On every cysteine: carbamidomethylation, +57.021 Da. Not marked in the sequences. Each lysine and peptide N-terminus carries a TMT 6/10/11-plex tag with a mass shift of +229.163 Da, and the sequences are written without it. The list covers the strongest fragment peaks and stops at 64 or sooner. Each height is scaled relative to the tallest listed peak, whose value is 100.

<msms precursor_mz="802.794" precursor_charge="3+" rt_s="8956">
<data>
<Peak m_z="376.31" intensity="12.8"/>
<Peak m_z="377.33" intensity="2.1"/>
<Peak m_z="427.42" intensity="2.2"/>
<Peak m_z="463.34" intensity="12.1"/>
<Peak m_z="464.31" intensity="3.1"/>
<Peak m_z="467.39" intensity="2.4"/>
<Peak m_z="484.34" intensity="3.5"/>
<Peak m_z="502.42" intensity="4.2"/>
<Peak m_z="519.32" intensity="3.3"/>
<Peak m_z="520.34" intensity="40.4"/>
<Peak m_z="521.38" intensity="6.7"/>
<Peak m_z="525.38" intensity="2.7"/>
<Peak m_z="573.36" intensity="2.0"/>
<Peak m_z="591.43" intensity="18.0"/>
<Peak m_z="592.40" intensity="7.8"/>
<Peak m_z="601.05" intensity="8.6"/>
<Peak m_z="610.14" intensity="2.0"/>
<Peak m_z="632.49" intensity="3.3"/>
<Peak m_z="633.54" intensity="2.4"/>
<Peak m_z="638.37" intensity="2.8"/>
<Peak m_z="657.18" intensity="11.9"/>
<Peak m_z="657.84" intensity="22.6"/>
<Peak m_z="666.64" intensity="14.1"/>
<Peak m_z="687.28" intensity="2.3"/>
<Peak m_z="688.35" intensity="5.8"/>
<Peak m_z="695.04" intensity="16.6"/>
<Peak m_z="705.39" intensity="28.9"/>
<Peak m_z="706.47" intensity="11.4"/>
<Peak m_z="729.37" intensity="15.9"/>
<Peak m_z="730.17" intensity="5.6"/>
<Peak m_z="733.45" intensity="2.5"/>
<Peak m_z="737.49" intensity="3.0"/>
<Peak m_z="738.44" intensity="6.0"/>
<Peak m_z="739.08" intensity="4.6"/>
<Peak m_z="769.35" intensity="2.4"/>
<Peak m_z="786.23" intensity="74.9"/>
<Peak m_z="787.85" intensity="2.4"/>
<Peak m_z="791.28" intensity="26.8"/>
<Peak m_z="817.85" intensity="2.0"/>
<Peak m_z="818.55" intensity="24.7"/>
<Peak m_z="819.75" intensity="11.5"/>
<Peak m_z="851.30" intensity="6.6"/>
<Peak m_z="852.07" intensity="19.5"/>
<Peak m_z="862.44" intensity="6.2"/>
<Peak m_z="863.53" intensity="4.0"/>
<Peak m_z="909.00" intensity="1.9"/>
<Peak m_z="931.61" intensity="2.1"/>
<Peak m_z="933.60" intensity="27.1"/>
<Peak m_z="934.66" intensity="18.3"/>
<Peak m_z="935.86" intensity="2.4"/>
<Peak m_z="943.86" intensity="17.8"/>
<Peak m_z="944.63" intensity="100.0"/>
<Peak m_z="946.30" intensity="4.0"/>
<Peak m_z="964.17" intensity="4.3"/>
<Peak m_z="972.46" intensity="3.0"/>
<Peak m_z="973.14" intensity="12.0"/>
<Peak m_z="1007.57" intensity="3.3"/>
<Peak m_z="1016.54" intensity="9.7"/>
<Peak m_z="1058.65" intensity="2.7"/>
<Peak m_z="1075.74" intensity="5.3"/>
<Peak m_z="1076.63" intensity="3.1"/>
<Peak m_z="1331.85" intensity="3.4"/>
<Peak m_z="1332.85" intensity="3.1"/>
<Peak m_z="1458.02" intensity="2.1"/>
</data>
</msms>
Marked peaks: [(376.31, "y1"), (377.33, "y1 13C"), (463.34, "y2"), (464.31, "y2 13C"), (519.32, "b3"), (520.34, "y3"), (521.38, "y3 13C"), (573.36, "y4-H2O"), (591.43, "y4"), (592.40, "y4 13C"), (601.05, "b10-H2O++"), (632.49, "b4"), (657.84, "b11-H2O++ or b11-NH3++"), (666.64, "b11++"), (695.04, "b12++"), (705.39, "y5"), (706.47, "y5 13C"), (733.45, "b5"), (737.49, "y13++"), (738.44, "b13++"), (786.23, "b14-H2O++"), (818.55, "y6"), (819.75, "y6 13C"), (862.44, "b6"), (863.53, "b6 13C"), (931.61, "y7"), (933.60, "b7"), (934.66, "b7 13C"), (944.63, "y17++"), (1016.54, "b19++"), (1058.65, "y9-NH3"), (1075.74, "y9"), (1076.63, "y9 13C"), (1331.85, "b11"), (1332.85, "b11 13C")]
Candidates:
1. AFALTEAPSTLGSILNAGSK - 99%
PTMs: only the fixed ones; Monoisotopic mass: 2405.3572 Da; Share of listed intensity explained: 74%; Bonds covered: 14 of 19; Neutral mass: 2405.360 Da

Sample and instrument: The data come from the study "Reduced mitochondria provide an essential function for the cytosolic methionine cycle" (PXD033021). Sample from Paratrimastix pyriformis. Conditions of this sample: material: cells; tmt channels: differential centrifugation subcellular fractions (LOPIT). The proteins were cleaved with trypsin. Note that the data were acquired on Orbitrap Fusion with CID fragmentation. Fragment m/z values are accurate only to about 0.5.